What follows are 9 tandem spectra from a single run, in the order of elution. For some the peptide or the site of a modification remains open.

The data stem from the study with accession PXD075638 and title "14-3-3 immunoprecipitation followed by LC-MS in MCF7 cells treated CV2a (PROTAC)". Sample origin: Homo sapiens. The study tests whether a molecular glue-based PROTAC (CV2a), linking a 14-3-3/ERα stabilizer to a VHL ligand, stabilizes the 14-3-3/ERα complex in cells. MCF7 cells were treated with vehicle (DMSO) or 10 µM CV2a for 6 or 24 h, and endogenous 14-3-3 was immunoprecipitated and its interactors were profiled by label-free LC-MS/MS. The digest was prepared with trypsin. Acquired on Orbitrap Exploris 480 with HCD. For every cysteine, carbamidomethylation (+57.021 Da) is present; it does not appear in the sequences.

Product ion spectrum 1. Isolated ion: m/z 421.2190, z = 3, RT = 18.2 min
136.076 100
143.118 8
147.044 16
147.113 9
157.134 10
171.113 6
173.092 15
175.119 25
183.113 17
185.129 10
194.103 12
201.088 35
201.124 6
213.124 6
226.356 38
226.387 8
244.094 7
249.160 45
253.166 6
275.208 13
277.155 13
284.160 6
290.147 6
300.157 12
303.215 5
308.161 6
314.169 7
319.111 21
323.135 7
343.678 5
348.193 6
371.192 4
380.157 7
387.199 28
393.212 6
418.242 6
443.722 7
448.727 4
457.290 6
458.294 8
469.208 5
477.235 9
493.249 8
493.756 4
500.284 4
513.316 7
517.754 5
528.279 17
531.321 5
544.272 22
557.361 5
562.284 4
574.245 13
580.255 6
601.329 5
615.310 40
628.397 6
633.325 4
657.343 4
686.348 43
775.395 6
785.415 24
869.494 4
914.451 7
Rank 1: YLAEVAAGD[Dehydrated]DKK
Match probability: 0.45
Lower-ranked matches: YLAEVAAGDD[Dehydrated]KK - 0.45; anything else - 0.10
The doubt is over which residue is modified.
Protein match: 14-3-3 protein zeta/delta (YWHAZ, P63104) | Residues: 128-139 | Protein's organism: Homo sapiens
Explained peaks, taking the likeliest candidate:
m/z 147.11: y1
m/z 275.21: y2
m/z 544.27: y5
m/z 615.31: y6
m/z 308.16: y6++
m/z 686.35: y7
m/z 343.68: y7++
m/z 785.42: y8
m/z 393.21: y8++
m/z 914.45: y9
m/z 493.25: y10++
m/z 277.16: b2
m/z 348.19: b3
m/z 477.24: b4
m/z 775.40: b8
m/z 448.73: y9-H2O++
m/z 249.16: a2
m/z 143.12: int VA-CO
m/z 157.13: int LA-CO
m/z 171.11: int VA
m/z 173.09: int AE-CO
m/z 185.13: int LA
m/z 201.09: int AE
m/z 300.16: int AEV
m/z 314.17: int LAE
m/z 371.19: int AEVA
m/z 136.08: imm. Y

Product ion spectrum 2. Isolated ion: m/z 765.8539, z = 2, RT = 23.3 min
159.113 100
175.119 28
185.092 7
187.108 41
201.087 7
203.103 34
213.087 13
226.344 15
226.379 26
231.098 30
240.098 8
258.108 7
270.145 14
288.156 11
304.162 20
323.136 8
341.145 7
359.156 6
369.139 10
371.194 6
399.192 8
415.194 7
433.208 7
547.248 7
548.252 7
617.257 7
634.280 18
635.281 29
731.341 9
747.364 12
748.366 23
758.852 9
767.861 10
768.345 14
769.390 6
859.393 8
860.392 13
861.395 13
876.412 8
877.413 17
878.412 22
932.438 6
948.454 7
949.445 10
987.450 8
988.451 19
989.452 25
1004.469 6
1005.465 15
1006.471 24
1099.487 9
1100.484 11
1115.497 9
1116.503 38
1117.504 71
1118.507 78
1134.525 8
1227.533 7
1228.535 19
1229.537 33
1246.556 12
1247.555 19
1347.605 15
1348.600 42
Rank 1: SVTE[Dehydrated]QGAELSNEER
Match probability: 0.85
Lower-ranked matches: SVT[Dehydrated]EQGAELSNEER - 0.05
The doubt is over which residue is modified.
Modifications: dehydration on E4 | Chemical formula: C61H99N19O27 | Protein match: 14-3-3 protein zeta/delta (YWHAZ, P63104) | Residues: 28-41 | Protein's organism: Homo sapiens | Order not fixed by the main ion series: S1-V2, G6-A7
Explained peaks, taking the likeliest candidate:
m/z 175.12: y1
m/z 304.16: y2
m/z 433.21: y3
m/z 547.25: y4
m/z 634.28: y5
m/z 747.36: y6
m/z 876.41: y7
m/z 1004.47: y9
m/z 187.11: b2
m/z 288.16: b3
m/z 399.19: b4
m/z 415.19: y3-H2O
m/z 617.26: y5-NH3
m/z 987.45: y9-NH3
m/z 1115.50: y10-NH3
m/z 270.15: b3-H2O
m/z 159.11: a2
m/z 371.19: a4
m/z 240.10: int GAE-H2O
m/z 258.11: int GAE
m/z 323.14: int TE[Dehydrated]Q-H2O
m/z 341.15: int TE[Dehydrated]Q

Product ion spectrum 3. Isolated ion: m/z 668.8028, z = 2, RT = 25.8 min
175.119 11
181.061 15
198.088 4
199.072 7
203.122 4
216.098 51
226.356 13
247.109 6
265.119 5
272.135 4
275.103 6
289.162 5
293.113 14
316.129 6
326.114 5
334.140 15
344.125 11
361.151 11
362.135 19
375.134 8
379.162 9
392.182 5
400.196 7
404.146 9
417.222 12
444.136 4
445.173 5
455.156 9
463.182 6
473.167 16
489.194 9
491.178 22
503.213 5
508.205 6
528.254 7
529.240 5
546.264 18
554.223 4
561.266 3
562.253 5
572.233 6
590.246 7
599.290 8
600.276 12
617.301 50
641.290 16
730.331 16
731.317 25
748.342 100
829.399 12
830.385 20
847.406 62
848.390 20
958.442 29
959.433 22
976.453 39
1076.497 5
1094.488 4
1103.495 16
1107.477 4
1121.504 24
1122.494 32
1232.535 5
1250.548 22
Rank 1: SQYE[Dehydrated]VMAEQNR
Match probability: 0.75
Lower-ranked matches: anything else - 0.25
Explained peaks:
m/z 175.12: y1
m/z 289.16: y2
m/z 417.22: y3
m/z 546.26: y4
m/z 617.30: y5
m/z 748.34: y6
m/z 847.41: y7
m/z 958.44: y8
m/z 1121.50: y9
m/z 216.10: b2
m/z 379.16: b3
m/z 272.14: y2-NH3
m/z 400.20: y3-NH3
m/z 528.25: y4-H2O
m/z 529.24: y4-NH3
m/z 599.29: y5-H2O
m/z 600.28: y5-NH3
m/z 730.33: y6-H2O
m/z 731.32: y6-NH3
m/z 829.40: y7-H2O
m/z 830.39: y7-NH3
m/z 1103.50: y9-H2O
m/z 1232.54: y10-NH3
m/z 198.09: b2-H2O
m/z 199.07: b2-NH3
m/z 361.15: b3-H2O
m/z 362.14: b3-NH3
m/z 473.17: b4-NH3
m/z 572.23: b5-NH3
m/z 247.11: int YE[Dehydrated]-CO
m/z 275.10: int YE[Dehydrated]

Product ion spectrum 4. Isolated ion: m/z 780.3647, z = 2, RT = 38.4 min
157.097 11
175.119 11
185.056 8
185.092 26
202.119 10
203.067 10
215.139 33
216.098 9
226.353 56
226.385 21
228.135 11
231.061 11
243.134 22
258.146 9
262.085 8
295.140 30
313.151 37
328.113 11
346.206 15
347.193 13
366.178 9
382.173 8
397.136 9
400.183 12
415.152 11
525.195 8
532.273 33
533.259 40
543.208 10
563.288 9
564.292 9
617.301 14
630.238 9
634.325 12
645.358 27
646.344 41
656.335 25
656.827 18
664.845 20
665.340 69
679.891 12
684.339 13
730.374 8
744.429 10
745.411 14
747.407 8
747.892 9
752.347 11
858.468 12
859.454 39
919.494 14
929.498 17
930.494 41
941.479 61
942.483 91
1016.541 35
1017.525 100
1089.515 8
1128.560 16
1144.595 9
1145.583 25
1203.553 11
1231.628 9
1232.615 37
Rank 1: DDPSQSANVLGEAQ[Deamidated]K
Match probability: 0.90
Lower-ranked matches: DDPSQSAN[Deamidated]VLGEAQK - 0.05
The doubt is over which residue is modified.
Modifications: deamidation on Q14 | Chemical formula: C63H102N18O28 | Protein match: Immunoglobulin G-binding protein A (spa, P38507) | Residues: 70-84 | Protein's organism: Staphylococcus aureus | Order not fixed by the main ion series: G11-E12, A13-K15
Explained peaks, taking the likeliest candidate:
m/z 347.19: y3
m/z 533.26: y5
m/z 646.34: y6
m/z 745.41: y7
m/z 859.45: y8
m/z 930.49: y9
m/z 1017.53: y10
m/z 1145.58: y11
m/z 1232.62: y12
m/z 665.34: y13++
m/z 231.06: b2
m/z 328.11: b3
m/z 415.15: b4
m/z 543.21: b5
m/z 630.24: b6
m/z 258.15: y2-H2O
m/z 1128.56: y11-NH3
m/z 564.29: y11-H2O++
m/z 656.34: y13-H2O++
m/z 656.83: y13-NH3++
m/z 397.14: b4-H2O
m/z 525.20: b5-H2O
m/z 203.07: a2
m/z 157.10: int PS-CO
m/z 185.09: int PS
m/z 216.10: int SQ
m/z 295.14: int PSQ-H2O
m/z 313.15: int PSQ
m/z 400.18: int PSQS

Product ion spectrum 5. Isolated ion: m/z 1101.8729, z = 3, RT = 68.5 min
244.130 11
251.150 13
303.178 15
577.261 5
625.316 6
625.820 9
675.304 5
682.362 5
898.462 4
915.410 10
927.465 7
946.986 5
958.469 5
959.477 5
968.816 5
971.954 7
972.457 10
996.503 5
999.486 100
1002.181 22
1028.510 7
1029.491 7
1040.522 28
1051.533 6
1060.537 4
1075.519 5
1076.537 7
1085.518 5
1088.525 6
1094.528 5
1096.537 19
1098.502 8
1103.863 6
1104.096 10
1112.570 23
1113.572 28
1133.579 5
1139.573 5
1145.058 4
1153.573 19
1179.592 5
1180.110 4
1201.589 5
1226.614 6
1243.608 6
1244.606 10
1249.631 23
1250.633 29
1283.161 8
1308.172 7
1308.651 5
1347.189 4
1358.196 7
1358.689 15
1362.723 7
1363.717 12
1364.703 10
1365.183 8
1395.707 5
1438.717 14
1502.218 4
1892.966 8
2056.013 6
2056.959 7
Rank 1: ADNKFNKEQQN[Deamidated]AFYEILHLPNLNEEQR
Match probability: 0.60
Lower-ranked matches: ADNKFNKEQQ[Deamidated]NAFYEILHLPNLNEEQR - 0.15; ADN[Deamidated]KFNKEQQNAFYEILHLPNLNEEQR - 0.10; anything else - 0.15
The doubt is over which residue is modified.
Protein match: Immunoglobulin G-binding protein A (spa, P38507) | Residues: 212-238 | Protein's organism: Staphylococcus aureus
Explained peaks, taking the likeliest candidate:
m/z 303.18: y2
m/z 675.30: y5
m/z 999.49: y8
m/z 1112.57: y9
m/z 1249.63: y10
m/z 625.32: y10++
m/z 1362.72: y11
m/z 1243.61: y20++
m/z 1075.52: b9
m/z 1096.54: b18++
m/z 1201.59: b20++
m/z 625.82: y10++ iso1
m/z 1113.57: y9 iso1
m/z 1250.63: y10 iso1
m/z 1363.72: y11 iso1

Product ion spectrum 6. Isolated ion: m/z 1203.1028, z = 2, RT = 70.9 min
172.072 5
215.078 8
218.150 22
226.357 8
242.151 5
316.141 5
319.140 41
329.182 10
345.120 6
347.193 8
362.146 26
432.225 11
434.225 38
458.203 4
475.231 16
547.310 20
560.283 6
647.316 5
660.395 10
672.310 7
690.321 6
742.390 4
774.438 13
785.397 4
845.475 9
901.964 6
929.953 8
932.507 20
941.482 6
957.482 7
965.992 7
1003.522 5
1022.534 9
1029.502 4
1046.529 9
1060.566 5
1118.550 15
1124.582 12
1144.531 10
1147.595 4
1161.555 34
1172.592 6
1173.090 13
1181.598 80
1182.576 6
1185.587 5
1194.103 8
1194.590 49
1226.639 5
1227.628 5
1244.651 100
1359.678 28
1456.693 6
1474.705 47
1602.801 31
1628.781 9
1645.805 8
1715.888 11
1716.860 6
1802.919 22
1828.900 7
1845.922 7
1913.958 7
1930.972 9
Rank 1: no reliable match

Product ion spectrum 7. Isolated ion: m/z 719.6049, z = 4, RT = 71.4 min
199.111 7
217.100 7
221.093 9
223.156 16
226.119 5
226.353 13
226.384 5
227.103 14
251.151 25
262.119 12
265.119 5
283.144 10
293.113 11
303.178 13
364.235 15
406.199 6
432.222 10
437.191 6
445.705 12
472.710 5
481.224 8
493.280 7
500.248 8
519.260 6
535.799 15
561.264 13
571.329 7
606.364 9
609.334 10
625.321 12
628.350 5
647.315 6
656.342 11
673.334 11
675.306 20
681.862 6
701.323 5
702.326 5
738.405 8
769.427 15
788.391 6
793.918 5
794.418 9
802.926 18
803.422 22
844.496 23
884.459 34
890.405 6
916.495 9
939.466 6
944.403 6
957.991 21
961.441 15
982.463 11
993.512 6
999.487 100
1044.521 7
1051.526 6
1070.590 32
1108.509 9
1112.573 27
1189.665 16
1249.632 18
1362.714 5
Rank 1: FNKEQQN[Deamidated]AFYEILHLPNLNEEQR
Match probability: 0.70
Lower-ranked matches: FNKEQQ[Deamidated]NAFYEILHLPNLNEEQR - 0.25
The doubt is over which residue is modified.
Protein match: Immunoglobulin G-binding protein A (spa, P38507) | Residues: 216-238 | Protein's organism: Staphylococcus aureus
Explained peaks, taking the likeliest candidate:
m/z 303.18: y2
m/z 432.22: y3
m/z 561.26: y4
m/z 675.31: y5
m/z 788.39: y6
m/z 999.49: y8
m/z 500.25: y8++
m/z 1112.57: y9
m/z 1249.63: y10
m/z 625.32: y10++
m/z 1362.71: y11
m/z 681.86: y11++
m/z 738.41: y12++
m/z 802.93: y13++
m/z 884.46: y14++
m/z 957.99: y15++
m/z 993.51: y16++
m/z 262.12: b2
m/z 519.26: b4
m/z 647.32: b5
m/z 890.41: b7
m/z 445.71: b7++
m/z 961.44: b8
m/z 481.22: b8++
m/z 1108.51: b9
m/z 1044.52: b17++
m/z 982.46: y8-NH3
m/z 793.92: y13-H2O++
m/z 794.42: y13-NH3++
m/z 437.19: b7-NH3++
m/z 472.71: b8-NH3++
m/z 223.16: int LH-CO
m/z 251.15: int LH
m/z 265.12: int YE-CO
m/z 293.11: int YE
m/z 364.24: int ILH
m/z 406.20: int YEI
m/z 493.28: int EILH
m/z 803.42: y13++ iso1

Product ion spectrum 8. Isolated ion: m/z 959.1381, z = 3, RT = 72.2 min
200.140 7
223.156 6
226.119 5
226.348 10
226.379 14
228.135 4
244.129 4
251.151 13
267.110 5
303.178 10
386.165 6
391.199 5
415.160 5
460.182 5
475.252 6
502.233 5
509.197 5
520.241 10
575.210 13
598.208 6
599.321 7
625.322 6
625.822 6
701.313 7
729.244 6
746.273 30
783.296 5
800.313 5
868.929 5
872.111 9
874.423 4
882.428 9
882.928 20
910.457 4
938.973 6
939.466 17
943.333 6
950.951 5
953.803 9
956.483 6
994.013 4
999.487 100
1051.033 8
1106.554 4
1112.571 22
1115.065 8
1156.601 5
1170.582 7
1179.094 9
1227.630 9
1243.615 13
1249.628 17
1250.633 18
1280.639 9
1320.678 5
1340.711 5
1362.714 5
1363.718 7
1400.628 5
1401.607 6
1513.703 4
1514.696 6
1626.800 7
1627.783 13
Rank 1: FNKEQQN[Deamidated]AFYEILHLPNLNEEQR
Match probability: 0.55
Lower-ranked matches: FN[Deamidated]KEQQNAFYEILHLPNLNEEQR - 0.25; anything else - 0.20
The doubt is over which residue is modified.
Explained peaks, taking the likeliest candidate:
m/z 303.18: y2
m/z 999.49: y8
m/z 1112.57: y9
m/z 1249.63: y10
m/z 625.32: y10++
m/z 1362.71: y11
m/z 1051.03: y17++
m/z 1115.07: y18++
m/z 1179.09: y19++
m/z 1243.62: y20++
m/z 872.11: y21+++
m/z 1400.63: b11
m/z 1513.70: b12
m/z 1626.80: b13
m/z 882.43: b14++
m/z 938.97: b15++
m/z 1106.55: y18-NH3++
m/z 1170.58: y19-NH3++
m/z 502.23: b4-NH3
m/z 625.82: y10++ iso1
m/z 1250.63: y10 iso1
m/z 1363.72: y11 iso1
m/z 1514.70: b12 iso1

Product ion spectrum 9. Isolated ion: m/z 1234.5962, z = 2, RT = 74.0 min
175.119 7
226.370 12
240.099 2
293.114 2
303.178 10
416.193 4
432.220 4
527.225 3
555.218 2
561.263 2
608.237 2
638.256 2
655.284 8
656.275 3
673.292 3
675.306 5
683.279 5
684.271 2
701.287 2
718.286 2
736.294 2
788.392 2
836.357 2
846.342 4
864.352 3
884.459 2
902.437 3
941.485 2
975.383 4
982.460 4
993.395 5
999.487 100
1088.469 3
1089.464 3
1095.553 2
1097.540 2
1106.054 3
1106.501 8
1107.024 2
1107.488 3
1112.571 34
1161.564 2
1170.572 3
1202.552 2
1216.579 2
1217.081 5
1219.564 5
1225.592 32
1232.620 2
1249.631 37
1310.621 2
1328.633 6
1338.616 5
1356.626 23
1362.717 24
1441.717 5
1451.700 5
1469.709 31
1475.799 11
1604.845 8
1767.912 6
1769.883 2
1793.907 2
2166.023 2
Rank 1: EQQN[Ammonia-loss]AFYEILHLPNLNEEQR
Match probability: 0.45
Lower-ranked matches: EQQ[Ammonia-loss]NAFYEILHLPNLNEEQR - 0.30; anything else - 0.25
The doubt is over which residue is modified.
Explained peaks, taking the likeliest candidate:
m/z 175.12: y1
m/z 303.18: y2
m/z 432.22: y3
m/z 561.26: y4
m/z 675.31: y5
m/z 788.39: y6
m/z 902.44: y7
m/z 999.49: y8
m/z 1112.57: y9
m/z 1249.63: y10
m/z 1362.72: y11
m/z 1475.80: y12
m/z 1604.85: y13
m/z 1767.91: y14
m/z 884.46: y14++
m/z 1106.05: y18++
m/z 701.29: b6
m/z 864.35: b7
m/z 993.40: b8
m/z 1219.56: b10
m/z 1356.63: b11
m/z 1469.71: b12
m/z 2166.02: b18
m/z 982.46: y8-NH3
m/z 1095.55: y9-NH3
m/z 1097.54: y18-NH3++
m/z 1161.56: y19-NH3++
m/z 240.10: b2-H2O
m/z 683.28: b6-H2O
m/z 684.27: b6-NH3
m/z 846.34: b7-H2O
m/z 975.38: b8-H2O
m/z 1088.47: b9-H2O
m/z 1089.46: b9-NH3
m/z 1338.62: b11-H2O
m/z 1451.70: b12-H2O
m/z 673.29: a6
m/z 836.36: a7
m/z 1328.63: a11
m/z 1441.72: a12
m/z 1225.59: precursor-H2O++
m/z 293.11: int YE